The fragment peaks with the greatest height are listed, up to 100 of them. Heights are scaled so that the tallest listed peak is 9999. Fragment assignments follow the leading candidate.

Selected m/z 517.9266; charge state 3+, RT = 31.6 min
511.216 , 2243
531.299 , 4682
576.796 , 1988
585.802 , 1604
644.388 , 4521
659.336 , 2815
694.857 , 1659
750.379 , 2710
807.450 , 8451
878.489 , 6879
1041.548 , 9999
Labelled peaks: y4 at 531.299, y5 at 644.388, y6 at 807.450, y7 at 878.489, y8 at 1041.548, y9²⁺ at 585.802, y10²⁺ at 659.336, y11²⁺ at 694.857, b4 at 511.216, y9-H2O²⁺ at 576.796
Match: YAFEYAYLNNRK
Probability correct: 0.99
Precursor mass error: +4.0 ppm
Explained intensity: 94%
Observed mass: 1550.758 Da
Residues the ladder does not order: N9-K12

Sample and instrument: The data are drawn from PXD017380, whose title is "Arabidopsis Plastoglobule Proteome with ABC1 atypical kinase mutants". The sample is from Arabidopsis thaliana. Digestion enzyme: trypsin. Measured on Q Exactive.